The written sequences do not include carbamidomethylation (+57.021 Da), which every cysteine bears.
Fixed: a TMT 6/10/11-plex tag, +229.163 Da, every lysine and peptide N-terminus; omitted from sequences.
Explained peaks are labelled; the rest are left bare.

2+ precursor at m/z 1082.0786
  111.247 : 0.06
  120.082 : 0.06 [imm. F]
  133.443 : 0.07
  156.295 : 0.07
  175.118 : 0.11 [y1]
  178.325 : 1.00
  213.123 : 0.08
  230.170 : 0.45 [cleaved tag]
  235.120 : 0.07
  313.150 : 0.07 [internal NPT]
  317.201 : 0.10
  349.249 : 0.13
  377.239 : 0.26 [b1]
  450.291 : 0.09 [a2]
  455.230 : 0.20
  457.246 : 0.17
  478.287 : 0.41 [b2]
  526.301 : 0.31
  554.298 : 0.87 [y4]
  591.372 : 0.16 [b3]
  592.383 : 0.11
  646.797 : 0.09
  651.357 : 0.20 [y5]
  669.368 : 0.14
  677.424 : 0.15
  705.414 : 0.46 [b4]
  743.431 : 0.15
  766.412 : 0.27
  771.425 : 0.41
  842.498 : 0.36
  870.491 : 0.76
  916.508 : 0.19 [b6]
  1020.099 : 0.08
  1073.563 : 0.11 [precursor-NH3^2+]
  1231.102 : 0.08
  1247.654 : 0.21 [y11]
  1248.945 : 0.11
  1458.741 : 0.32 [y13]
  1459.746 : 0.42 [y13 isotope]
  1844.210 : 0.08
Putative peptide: FTLNPNPTGVQNPHIER
ID confidence: almost certain, 99%
Alternatives: none in contention
Formula: C93[13C]4H152N27[15N]O28
Calculated monoisotopic mass: 2162.1435 Da
Backbone bonds with an ion: 8 of 16
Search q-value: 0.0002
Source protein: Dual specificity mitogen-activated protein kinase kinase 4 (MAP2K4, P45985)
Residues: 59-75
Species: Homo sapiens
Measured neutral mass: 2162.143 Da

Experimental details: The specimen is from Homo sapiens. Conditions of this sample: material: cultured cells. The digestion used trypsin. The instrument was Orbitrap Fusion Lumos, and the fragmentation method was HCD.